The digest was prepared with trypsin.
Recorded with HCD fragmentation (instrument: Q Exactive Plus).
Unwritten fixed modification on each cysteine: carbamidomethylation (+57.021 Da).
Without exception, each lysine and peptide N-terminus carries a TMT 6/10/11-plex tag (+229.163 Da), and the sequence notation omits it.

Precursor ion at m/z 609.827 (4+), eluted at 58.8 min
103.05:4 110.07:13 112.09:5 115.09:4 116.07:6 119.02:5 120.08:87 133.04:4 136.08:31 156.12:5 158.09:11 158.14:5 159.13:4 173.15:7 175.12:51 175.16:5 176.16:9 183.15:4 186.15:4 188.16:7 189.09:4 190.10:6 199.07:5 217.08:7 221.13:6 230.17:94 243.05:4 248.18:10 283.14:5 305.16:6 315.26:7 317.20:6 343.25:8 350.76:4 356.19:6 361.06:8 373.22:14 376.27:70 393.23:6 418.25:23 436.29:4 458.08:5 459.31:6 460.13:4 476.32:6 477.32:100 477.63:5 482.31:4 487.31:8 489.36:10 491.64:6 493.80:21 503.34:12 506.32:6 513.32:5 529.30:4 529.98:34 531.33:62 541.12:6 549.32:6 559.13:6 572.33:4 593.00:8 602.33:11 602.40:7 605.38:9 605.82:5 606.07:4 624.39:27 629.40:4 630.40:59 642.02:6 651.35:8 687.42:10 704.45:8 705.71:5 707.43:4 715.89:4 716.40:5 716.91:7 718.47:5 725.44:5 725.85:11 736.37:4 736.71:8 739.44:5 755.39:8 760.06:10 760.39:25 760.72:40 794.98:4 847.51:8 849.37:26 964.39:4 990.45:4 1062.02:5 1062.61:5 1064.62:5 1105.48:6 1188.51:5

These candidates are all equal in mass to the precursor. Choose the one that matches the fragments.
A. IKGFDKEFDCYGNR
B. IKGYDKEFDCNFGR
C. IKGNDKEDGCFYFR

(C)
Compare the matched b and y ions: 3 for A, 3 for B and 13 for C.

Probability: 99%
Fragment matches: 175.12 -> y1+, 849.37 -> y6+, 964.39 -> y7+, 725.85 -> y9++, 343.25 -> b1+, 350.76 -> b2++, 436.29 -> b4++, 493.80 -> b5++, 491.64 -> b7+++, 529.98 -> b8+++, 602.33 -> b10+++, 651.35 -> b11+++, 705.71 -> b12+++, 158.09 -> y1-NH3+, 305.16 -> y2-NH3+, 315.26 -> a1+, 112.09 -> immonium R-NH3, 120.08 -> immonium F, 133.04 -> immonium C(cam), 136.08 -> immonium Y, 230.17 -> cleaved tag